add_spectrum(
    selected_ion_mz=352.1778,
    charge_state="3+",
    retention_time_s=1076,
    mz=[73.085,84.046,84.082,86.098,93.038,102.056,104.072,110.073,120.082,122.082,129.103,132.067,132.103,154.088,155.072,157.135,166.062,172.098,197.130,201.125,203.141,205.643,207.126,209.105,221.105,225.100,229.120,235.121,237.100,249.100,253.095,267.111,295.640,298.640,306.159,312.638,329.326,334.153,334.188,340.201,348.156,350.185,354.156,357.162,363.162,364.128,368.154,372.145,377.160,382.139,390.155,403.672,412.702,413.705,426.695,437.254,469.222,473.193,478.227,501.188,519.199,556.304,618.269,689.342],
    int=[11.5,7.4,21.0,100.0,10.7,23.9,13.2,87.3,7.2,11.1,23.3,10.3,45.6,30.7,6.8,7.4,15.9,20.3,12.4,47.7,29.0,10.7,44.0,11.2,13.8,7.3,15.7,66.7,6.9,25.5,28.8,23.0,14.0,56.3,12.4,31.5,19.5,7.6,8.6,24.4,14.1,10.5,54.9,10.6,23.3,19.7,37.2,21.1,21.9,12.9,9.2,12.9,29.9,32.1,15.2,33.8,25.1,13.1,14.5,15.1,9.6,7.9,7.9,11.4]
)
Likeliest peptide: VEHDHPHAL [firm, 99%]
Monoisotopic mass: 1053.4992 Da; Share of listed intensity explained: 41%; Cleavages seen: 7 of 8; Neutral mass: 1053.512 Da; Order taken from the database: D4-H5
Peak labels:
immonium L/I: 86.098
immonium H: 110.073
a2: 201.125
y1: 132.103
y4: 437.254
y7(2+): 413.705
y2: 203.141
y8-18(2+): 469.222
y3: 340.201
immonium E: 102.056
internal EHD-18: 364.128
b2: 229.120
b7(2+): 426.695
y8(2+): 478.227
internal EHD: 382.139
internal PHA: 306.159
y6: 689.342
internal EHDH: 519.199
internal HDH: 390.155
b5: 618.269
immonium E-18: 84.046

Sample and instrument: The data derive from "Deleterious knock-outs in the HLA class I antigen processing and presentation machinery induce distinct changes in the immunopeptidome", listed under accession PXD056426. organism=Homo sapiens. Conditions of this sample: strain: HAP1; material: cultured cells; extract: HLA class I immunopeptides (W6/32 immunoprecipitation). Data were acquired on peptides that had not been treated with a protease. Instrument: Q Exactive HF (fragmentation by HCD).